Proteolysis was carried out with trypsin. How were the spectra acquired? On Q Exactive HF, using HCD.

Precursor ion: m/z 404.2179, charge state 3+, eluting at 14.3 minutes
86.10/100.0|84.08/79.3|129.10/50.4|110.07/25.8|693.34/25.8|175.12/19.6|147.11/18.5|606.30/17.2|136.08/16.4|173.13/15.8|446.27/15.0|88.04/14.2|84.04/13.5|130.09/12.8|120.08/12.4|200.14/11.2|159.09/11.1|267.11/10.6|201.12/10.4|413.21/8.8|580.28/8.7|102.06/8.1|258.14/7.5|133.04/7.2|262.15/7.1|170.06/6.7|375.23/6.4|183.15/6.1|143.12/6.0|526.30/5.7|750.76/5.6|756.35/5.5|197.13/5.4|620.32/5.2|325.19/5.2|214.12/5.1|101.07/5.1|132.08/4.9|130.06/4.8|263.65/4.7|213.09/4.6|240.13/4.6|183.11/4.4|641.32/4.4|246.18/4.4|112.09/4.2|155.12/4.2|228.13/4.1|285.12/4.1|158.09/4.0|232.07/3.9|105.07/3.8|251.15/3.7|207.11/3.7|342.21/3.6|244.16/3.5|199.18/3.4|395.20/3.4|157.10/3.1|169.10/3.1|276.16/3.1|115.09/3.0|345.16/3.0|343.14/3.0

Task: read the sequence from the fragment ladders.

The precursor appears at m/z 404.2179 with charge 3+; its neutral mass is 1209.632 Da.

y-ion series, C-terminus onward, starting at 19.018 (water plus a proton):
y1 147.11: +128.09 = K
y2 276.16: +129.05 = E
y3 413.21: +137.05 = H
y4 526.30: +113.09 = L/I
y5 641.32: +115.02 = D
y6 756.35: +115.03 = D
From the last y ion up to MH+: 454.29 = residues left unassigned

These steps get as far as <gap 454.29>DDLHEK, leaving the gaps open. Each L may be isoleucine.

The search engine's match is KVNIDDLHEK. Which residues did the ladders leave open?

The gap of 454.29 is KVNI, calculated 454.290.
The peptide's calculated mass is 1209.635 Da.

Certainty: firm, 99%
Annotation: 84.04 is imm. E-H2O; 84.08 is imm. K-NH3; 86.10 is imm. L/I; 88.04 is imm. D; 102.06 is imm. E; 110.07 is imm. H; 129.10 is y1-H2O+; 130.09 is y1-NH3+; 147.11 is y1+; 207.11 is y3++; 258.14 is y2-H2O+; 263.65 is y4++; 276.16 is y2+; 325.19 is b3-NH3+; 342.21 is b3+; 395.20 is y3-H2O+; 413.21 is y3+; 526.30 is y4+; 641.32 is y5+; 756.35 is y6+